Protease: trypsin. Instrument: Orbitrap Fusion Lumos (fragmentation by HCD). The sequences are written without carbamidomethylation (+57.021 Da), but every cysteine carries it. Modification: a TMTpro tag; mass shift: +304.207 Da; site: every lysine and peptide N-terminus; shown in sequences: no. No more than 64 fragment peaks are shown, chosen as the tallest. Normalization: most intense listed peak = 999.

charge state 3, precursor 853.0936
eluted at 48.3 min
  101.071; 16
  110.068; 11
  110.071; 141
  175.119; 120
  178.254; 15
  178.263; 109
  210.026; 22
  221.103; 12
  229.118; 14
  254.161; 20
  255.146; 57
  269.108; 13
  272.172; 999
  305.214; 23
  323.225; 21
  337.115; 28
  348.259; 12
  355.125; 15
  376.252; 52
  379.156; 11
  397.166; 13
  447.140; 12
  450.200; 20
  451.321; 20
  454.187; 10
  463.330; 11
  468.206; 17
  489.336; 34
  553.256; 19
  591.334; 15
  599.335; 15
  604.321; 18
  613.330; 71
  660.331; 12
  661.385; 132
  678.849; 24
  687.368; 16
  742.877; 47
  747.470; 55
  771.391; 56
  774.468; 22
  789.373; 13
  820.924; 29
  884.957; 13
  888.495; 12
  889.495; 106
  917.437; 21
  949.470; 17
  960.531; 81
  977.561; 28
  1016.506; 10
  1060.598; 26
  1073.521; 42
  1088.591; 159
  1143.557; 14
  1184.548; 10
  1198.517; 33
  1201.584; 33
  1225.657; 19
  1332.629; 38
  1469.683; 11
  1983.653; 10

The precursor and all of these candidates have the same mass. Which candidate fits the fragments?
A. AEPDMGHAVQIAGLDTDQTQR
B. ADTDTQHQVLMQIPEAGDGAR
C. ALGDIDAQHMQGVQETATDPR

Result: C, ALGDIDAQHMQGVQETATDPR.

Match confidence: secure
Peak assignments:
175.119 → y1
272.172 → y2
660.331 → y6
789.373 → y7
917.437 → y8
1016.506 → y9
1073.521 → y10
1201.584 → y11
1332.629 → y12
1469.683 → y13
376.252 → b1
489.336 → b2
661.385 → b4
774.468 → b5
889.495 → b6
960.531 → b7
1088.591 → b8
1225.657 → b9
613.330 → b9 2+
678.849 → b10 2+
742.877 → b11 2+
771.391 → b12 2+
820.924 → b13 2+
884.957 → b14 2+
949.470 → b15 2+
1143.557 → b19 2+
254.161 → y2-H2O
255.146 → y2-NH3
1184.548 → y11-NH3
604.321 → b9-H2O 2+
348.259 → a1
1060.598 → a8
229.118 → int. DI
269.108 → int. HM
397.166 → int. QHM
454.187 → int. HMQG
468.206 → int. AQHM
101.071 → immonium Q
110.071 → immonium H
305.214 → whole tag